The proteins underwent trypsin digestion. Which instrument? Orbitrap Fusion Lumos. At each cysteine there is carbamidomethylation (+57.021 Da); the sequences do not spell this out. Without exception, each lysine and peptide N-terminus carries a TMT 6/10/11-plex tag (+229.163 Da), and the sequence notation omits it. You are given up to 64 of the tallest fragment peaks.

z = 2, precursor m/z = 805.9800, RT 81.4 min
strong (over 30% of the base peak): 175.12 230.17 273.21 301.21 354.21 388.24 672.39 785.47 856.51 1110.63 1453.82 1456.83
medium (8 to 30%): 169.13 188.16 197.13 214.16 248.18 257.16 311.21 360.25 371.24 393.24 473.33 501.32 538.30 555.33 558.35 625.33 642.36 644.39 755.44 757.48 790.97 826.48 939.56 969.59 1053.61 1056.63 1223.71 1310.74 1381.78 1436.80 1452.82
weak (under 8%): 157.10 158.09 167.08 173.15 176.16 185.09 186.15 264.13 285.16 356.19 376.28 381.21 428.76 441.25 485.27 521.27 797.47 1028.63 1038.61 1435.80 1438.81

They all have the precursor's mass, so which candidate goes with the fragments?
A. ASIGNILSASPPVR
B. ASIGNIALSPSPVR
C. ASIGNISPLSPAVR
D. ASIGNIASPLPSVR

B, which is ASIGNIALSPSPVR.

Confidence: very strong
Ion assignments: internal SP-CO (157.10), y1-NH3+ (158.09), internal SP-H2O (167.08), internal PV-CO (169.13), y1+ (175.12), internal SP (185.09), internal PV (197.13), whole tag (230.17), y2-NH3+ (257.16), a1+ (273.21), internal IGN (285.16), b1+ (301.21), y3-NH3+ (354.21), internal GNIA (356.19), a2+ (360.25), y3+ (371.24), internal PSPV (381.21), b2+ (388.24), y4-NH3+ (441.25), a3+ (473.33), b3+ (501.32), y5-NH3+ (538.30), y5+ (555.33), b4+ (558.35), y6-NH3+ (625.33), y6+ (642.36), a5+ (644.39), b5+ (672.39), y7+ (755.44), a6+ (757.48), b6+ (785.47), parent-NH3++ (797.47), y8+ (826.48), b7+ (856.51), y9+ (939.56), b8+ (969.59), a9+ (1028.63), b9-H2O+ (1038.61), y10+ (1053.61), b9+ (1056.63), y11+ (1110.63), y12+ (1223.71), y13+ (1310.74)